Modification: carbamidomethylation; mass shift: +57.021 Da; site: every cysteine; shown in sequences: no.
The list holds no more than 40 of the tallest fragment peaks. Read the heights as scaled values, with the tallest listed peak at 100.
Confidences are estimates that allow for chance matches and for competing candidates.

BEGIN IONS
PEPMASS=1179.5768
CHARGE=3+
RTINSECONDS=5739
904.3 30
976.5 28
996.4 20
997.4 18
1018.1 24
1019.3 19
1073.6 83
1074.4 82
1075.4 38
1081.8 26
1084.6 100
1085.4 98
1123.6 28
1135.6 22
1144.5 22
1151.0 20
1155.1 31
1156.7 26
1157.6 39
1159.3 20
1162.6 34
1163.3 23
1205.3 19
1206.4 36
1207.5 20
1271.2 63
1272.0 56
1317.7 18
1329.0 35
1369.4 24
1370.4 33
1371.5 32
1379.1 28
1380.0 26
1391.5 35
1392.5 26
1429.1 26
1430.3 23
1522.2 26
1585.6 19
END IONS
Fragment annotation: 904.3 y8, 1585.6 y15, 996.4 y19^2, 1073.6 y21^2 +PG, 1155.1 y22^2 +Y, 1329.0 y25^2 +D(na)PL, 1379.1 y26^2 +T, 1429.1 y27^2 +V, 1522.2 y29^2 +GE, 976.5 b20^2, 1081.8 b22^2 +PL, 1157.6 b24-18^2
Likeliest peptide: VAGGPLGEVTDPLYPGGSFDPLGLADDPEAFAELK, carrying a sodium ion in place of a proton (+21.982 Da) at an undetermined site
Estimated confidence: possible, 40%
Neutral mass: 3535.709 Da

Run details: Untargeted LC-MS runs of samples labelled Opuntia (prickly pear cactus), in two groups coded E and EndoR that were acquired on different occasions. Proteins were proteolysed with trypsin. Note that fragmentation was by CID. Fragments were measured at unit resolution, so match them within 0.5 m/z.